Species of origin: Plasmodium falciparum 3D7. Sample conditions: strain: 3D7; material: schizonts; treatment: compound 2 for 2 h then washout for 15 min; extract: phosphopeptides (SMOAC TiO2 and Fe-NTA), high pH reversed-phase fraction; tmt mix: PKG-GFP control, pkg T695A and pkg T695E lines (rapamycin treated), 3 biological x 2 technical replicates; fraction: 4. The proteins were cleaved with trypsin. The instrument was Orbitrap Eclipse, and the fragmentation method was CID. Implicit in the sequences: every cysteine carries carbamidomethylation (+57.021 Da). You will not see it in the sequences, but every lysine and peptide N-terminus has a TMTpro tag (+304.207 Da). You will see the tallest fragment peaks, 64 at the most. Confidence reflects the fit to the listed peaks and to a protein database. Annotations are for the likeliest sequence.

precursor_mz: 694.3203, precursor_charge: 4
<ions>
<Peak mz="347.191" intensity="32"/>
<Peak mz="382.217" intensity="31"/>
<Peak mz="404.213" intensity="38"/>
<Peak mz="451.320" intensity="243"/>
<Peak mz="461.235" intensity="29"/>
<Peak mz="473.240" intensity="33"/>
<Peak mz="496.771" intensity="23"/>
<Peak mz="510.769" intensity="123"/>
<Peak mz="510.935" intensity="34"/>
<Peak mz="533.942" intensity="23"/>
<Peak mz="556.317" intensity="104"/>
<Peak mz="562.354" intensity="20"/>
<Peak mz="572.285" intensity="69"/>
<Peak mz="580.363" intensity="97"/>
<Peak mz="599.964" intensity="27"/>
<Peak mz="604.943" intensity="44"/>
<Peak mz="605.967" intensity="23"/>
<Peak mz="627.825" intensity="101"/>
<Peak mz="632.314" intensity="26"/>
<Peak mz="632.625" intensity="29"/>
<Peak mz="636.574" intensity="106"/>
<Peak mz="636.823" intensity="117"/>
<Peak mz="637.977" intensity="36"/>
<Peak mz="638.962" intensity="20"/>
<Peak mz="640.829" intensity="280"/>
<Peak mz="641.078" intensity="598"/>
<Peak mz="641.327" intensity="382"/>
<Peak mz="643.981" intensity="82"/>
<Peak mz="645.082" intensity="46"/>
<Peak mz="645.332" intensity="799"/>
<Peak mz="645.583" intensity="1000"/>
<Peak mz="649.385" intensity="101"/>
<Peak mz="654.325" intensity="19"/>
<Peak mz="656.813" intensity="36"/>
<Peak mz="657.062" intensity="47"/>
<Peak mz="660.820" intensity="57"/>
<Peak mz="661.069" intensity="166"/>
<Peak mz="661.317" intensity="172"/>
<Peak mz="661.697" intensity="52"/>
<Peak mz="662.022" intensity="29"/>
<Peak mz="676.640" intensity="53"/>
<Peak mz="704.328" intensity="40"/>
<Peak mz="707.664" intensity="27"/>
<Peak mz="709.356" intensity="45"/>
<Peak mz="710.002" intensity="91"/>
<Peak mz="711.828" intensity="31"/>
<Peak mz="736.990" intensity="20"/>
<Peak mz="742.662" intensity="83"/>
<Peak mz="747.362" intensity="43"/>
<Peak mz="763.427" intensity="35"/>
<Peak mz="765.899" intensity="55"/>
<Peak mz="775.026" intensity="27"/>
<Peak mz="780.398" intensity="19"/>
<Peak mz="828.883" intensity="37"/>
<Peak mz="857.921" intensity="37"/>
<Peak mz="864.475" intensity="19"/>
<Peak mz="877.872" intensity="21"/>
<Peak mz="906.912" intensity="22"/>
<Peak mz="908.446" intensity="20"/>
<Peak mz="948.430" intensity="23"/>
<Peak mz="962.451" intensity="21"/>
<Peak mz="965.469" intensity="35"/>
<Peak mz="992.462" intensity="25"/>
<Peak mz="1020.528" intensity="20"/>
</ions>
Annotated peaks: y1 +K (451.320), y2 +E (580.363), y3 +S(+79.97) (747.362), y5 +TN (962.451), y11 2+ (877.872), b2 +NH (556.317), b3 2+ +H (347.191), b4 2+ +N (404.213), b5 2+ +N (461.235), b6 +V (1020.528), b6 2+ (510.769), b8 2+ +PH (627.825), b9 2+ +Y (709.356), b9 3+ (473.240), b10 2+ +I (765.899), b10 3+ (510.935), b12 2+ +S(+79.97)D (906.912), b12 3+ (604.943), b14 3+ +TN (676.640), y2-H2O (562.354), y3-H3PO4 (649.385), y4-H3PO4 (763.427), y4-H3PO4 2+ (382.217), y5-H3PO4 (864.475), y9-H3PO4 2+ (711.828), y11-H3PO4 2+ (828.883), y14-H3PO4 2+ (992.462), b12-H3PO4 2+ (857.921), b13-H3PO4 2+ (908.446), b13-H2O 2+ (948.430), b14-H3PO4 2+ (965.469)
Interpretation: NHHNNVPHYIS(+79.97)DTNS(+79.97)EK
Posterior probability: 0.99
Modifications: phosphorylation on S11 and phosphorylation on S15
Theoretical neutral mass: 2773.2508 Da
Intensity explained: 26%
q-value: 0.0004
Protein match: Uncharacterized protein (PF3D7_1227600, Q8I5E2)
Protein positions: 589-605
Residues the ladder does not order: N1-H2, P7-H8, S11-D12, T13-N14